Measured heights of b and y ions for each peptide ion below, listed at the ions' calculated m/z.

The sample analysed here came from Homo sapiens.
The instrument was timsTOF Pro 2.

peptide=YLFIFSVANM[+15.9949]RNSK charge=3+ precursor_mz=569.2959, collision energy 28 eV
* 277.155 -> 23 <b2>
* 348.188 -> 13 <y3>
* 424.223 -> 26 <b3>
* 468.240 -> 43 <y8^2>
* 511.756 -> 29 <y9^2>
* 585.290 -> 100 <y10^2>
* 641.832 -> 35 <y11^2>
* 651.324 -> 26 <y5>
* 684.376 -> 36 <b5>
* 715.366 -> 56 <y12^2>
* 765.367 -> 8 <y6>
* 771.909 -> 34 <y13^2>
* 836.404 -> 24 <y7>
* 935.473 -> 25 <y8>
* 1022.505 -> 21 <y9>
* 1169.573 -> 14 <y10>

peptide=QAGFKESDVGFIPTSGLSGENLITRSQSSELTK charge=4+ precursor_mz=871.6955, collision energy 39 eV
* 361.245 -> 78 <y3>
* 518.275 -> 53 <y9^2>
* 583.777 -> 64 <b11^2>
* 640.320 -> 100 <b12^2>
* 748.362 -> 30 <b7>
* 803.426 -> 54 <y14^2>
* 863.389 -> 46 <b8>
* 875.453 -> 52 <y16^2>
* 931.995 -> 51 <y17^2>
* 960.505 -> 50 <y18^2>
* 962.458 -> 39 <b9>
* 1004.021 -> 84 <y19^2>
* 1019.479 -> 53 <b10>
* 1054.545 -> 58 <y20^2>
* 1103.072 -> 88 <y21^2>
* 1166.548 -> 31 <b11>
* 1279.632 -> 29 <b12>

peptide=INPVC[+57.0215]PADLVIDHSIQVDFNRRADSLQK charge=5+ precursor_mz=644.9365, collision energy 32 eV
* 228.134 -> 55 <b2>
* 325.187 -> 75 <b3>
* 424.255 -> 58 <b4>
* 475.287 -> 71 <y4>
* 584.286 -> 65 <b5>
* 617.836 -> 100 <y10^2>
* 661.352 -> 89 <y6>
* 675.350 -> 45 <y11^2>
* 788.913 -> 23 <y13^2>
* 845.455 -> 51 <y14^2>
* 867.403 -> 37 <b8>
* 888.971 -> 59 <y15^2>
* 980.487 -> 33 <b9>
* 1015.014 -> 94 <y17^2>
* 1067.536 -> 30 <b19^2>
* 1071.556 -> 68 <y18^2>
* 1079.555 -> 47 <b10>
* 1270.664 -> 53 <y22^2>
* 1319.191 -> 69 <y23^2>

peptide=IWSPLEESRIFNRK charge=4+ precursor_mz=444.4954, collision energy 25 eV
* 387.203 -> 59 <b3>
* 460.775 -> 77 <y7^2>
* 484.255 -> 46 <b4>
* 525.296 -> 58 <y8^2>
* 589.817 -> 100 <y9^2>

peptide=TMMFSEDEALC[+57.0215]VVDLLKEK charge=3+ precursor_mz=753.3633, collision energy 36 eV
* 233.095 -> 36 <b2>
* 364.136 -> 13 <b3>
* 404.250 -> 47 <y3>
* 517.334 -> 35 <y4>
* 552.310 -> 100 <y9^2>
* 598.236 -> 36 <b5>
* 630.419 -> 32 <y5>
* 644.371 -> 41 <y11^2>
* 727.279 -> 57 <b6>
* 745.445 -> 16 <y6>
* 766.405 -> 29 <y13^2>
* 830.927 -> 50 <y14^2>
* 844.514 -> 60 <y7>
* 874.443 -> 54 <y15^2>
* 943.582 -> 43 <y8>
* 947.977 -> 63 <y16^2>
* 971.349 -> 31 <b8>
* 1013.497 -> 98 <y17^2>
* 1042.386 -> 45 <b9>
* 1103.613 -> 19 <y9>
* 1155.470 -> 28 <b10>
* 1216.697 -> 34 <y10>
* 1287.734 -> 26 <y11>
* 1531.804 -> 32 <y13>
* 1660.846 -> 46 <y14>

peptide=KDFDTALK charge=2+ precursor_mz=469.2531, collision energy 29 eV
* 244.129 -> 35 <b2>
* 260.197 -> 16 <y2>
* 331.234 -> 30 <y3>
* 391.198 -> 17 <b3>
* 432.282 -> 24 <y4>
* 506.225 -> 17 <b4>
* 547.309 -> 32 <y5>
* 607.272 -> 31 <b5>
* 678.309 -> 53 <b6>
* 694.377 -> 37 <y6>
* 791.393 -> 15 <b7>
* 809.404 -> 100 <y7>

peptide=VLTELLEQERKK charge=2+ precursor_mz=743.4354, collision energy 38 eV
* 431.309 -> 26 <y3>
* 443.250 -> 58 <b4>
* 556.334 -> 74 <b5>
* 560.352 -> 46 <y4>
* 669.418 -> 67 <b6>
* 688.410 -> 23 <y5>
* 798.461 -> 55 <b7>
* 817.453 -> 34 <y6>
* 930.537 -> 100 <y7>
* 1043.621 -> 22 <y8>
* 1172.663 -> 66 <y9>
* 1273.711 -> 59 <y10>

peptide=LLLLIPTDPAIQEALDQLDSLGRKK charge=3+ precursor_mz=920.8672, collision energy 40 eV
* 340.259 -> 62 <b3>
* 453.344 -> 94 <b4>
* 566.428 -> 98 <b5>
* 663.480 -> 33 <b6>
* 688.446 -> 19 <y6>
* 764.528 -> 43 <b7>
* 800.936 -> 51 <y14^2>
* 941.523 -> 27 <y17^2>
* 1044.616 -> 15 <y9>
* 1049.561 -> 42 <y19^2>
* 1098.087 -> 100 <y20^2>
* 1154.629 -> 25 <y21^2>
* 1267.713 -> 46 <y23^2>
* 1272.727 -> 12 <y11>

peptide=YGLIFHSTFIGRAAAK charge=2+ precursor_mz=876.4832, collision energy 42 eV
* 334.176 -> 88 <b3>
* 447.260 -> 74 <b4>
* 573.347 -> 70 <y6>
* 594.329 -> 25 <b5>
* 686.431 -> 64 <y7>
* 731.388 -> 74 <b6>
* 818.420 -> 61 <b7>
* 833.499 -> 59 <y8>
* 919.467 -> 80 <b8>
* 934.547 -> 58 <y9>
* 1021.579 -> 100 <y10>
* 1158.638 -> 71 <y11>
* 1179.620 -> 76 <b10>
* 1305.706 -> 56 <y12>

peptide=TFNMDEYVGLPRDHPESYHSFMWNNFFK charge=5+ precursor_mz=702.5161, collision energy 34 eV
* 221.128 -> 100 <y3^2>
* 294.181 -> 35 <y2>
* 363.166 -> 10 <b3>
* 555.293 -> 29 <y4>
* 669.336 -> 66 <y5>
* 679.311 -> 52 <y10^2>
* 738.276 -> 29 <b6>
* 838.380 -> 60 <b14^2>
* 855.415 -> 39 <y6>
* 917.406 -> 19 <y14^2>
* 985.936 -> 56 <y15^2>
* 986.455 -> 26 <y7>
* 1133.524 -> 27 <y8>
* 1170.026 -> 46 <y18^2>
* 1170.514 -> 44 <b10>
* 1220.556 -> 33 <y9>
* 1255.079 -> 63 <y20^2>
* 1357.615 -> 30 <y10>

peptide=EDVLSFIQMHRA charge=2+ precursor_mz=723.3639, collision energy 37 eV
* 245.077 -> 8 <b2>
* 344.145 -> 23 <b3>
* 383.215 -> 80 <y3>
* 514.255 -> 100 <y4>
* 642.314 -> 16 <y5>
* 755.398 -> 73 <y6>
* 902.466 -> 86 <y7>
* 989.499 -> 66 <y8>
* 1102.583 -> 69 <y9>

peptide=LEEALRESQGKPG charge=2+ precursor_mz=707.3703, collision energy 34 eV
* 556.298 -> 94 <b5>
* 712.399 -> 42 <b6>
* 841.441 -> 100 <b7>
* 1042.564 -> 52 <y10>
* 1113.553 -> 24 <b10>
* 1241.648 -> 95 <b11>

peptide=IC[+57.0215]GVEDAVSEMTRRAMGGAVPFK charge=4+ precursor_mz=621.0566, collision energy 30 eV
* 274.122 -> 100 <b2>
* 294.181 -> 15 <y2>
* 331.143 -> 55 <b3>
* 391.234 -> 46 <y3>
* 868.950 -> 47 <y16^2>
* 877.460 -> 32 <y9>
* 961.982 -> 64 <y18^2>
* 1026.504 -> 91 <y19^2>
* 1045.993 -> 73 <b20^2>
* 1076.038 -> 61 <y20^2>